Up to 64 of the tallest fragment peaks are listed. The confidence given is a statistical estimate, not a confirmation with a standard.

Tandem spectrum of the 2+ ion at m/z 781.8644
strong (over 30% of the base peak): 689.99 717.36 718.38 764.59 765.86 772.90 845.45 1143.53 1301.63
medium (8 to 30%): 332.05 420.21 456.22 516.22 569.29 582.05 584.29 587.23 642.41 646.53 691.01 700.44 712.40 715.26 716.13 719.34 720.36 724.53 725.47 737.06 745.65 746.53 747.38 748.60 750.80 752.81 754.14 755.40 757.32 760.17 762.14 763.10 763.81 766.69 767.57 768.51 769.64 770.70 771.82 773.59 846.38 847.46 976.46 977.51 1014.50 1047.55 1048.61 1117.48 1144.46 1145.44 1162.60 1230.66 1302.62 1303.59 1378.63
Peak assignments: y13++ at 689.99 | y7 at 717.36 | b13 at 1301.63 | y8 at 845.45 | b11 at 1143.53 | p-H2O++ at 772.90 | b6 at 587.23 | b13 isotope at 1302.62 | y10 at 1047.55 | y4 at 420.21 | y9 at 976.46 | y14++ at 746.53 | b11 isotope at 1144.46 | y10 isotope at 1048.61 | b5 at 516.22 | y11 at 1162.60 | b12 at 1230.66 | y11++ at 582.05 | y12++ at 646.53 | y9 isotope at 977.51 | b10 at 1014.50 | b6-H2O at 569.29 | y13 at 1378.63
Top hit: AISEDAMKPAESAKD 90%
Modified residues: none; Molecular formula: C64H107N17O26S; Theoretical neutral mass: 1561.7294 Da; Precursor mass error: -9.7 ppm; Share of listed intensity explained: 48%; Cleavages seen: 12 of 14; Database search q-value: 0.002; Observed mass: 1561.714 Da; Termini: one end was not made by the enzyme

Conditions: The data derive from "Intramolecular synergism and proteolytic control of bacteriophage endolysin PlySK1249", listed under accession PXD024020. The study covers Streptococcus agalactiae FSL S3-026 and Streptococcus dysgalactiae subsp. equisimilis SK1249. The study examines how the multidomain architecture of the Streptococcus dysgalactiae phage endolysin PlySK1249 (amidase, LysM binding and CHAP endopeptidase domains) contributes to lysis and how host cell wall proteases cleave it. LC-MS/MS was used for three purposes: peptidoglycan digests from the full enzyme and truncated constructs, gel bands of proteolysed endolysin, and size-exclusion fractions of a cell wall protein extract, to identify the proteases. The proteins were cleaved with trypsin. Fragment m/z values are accurate only to about 0.5.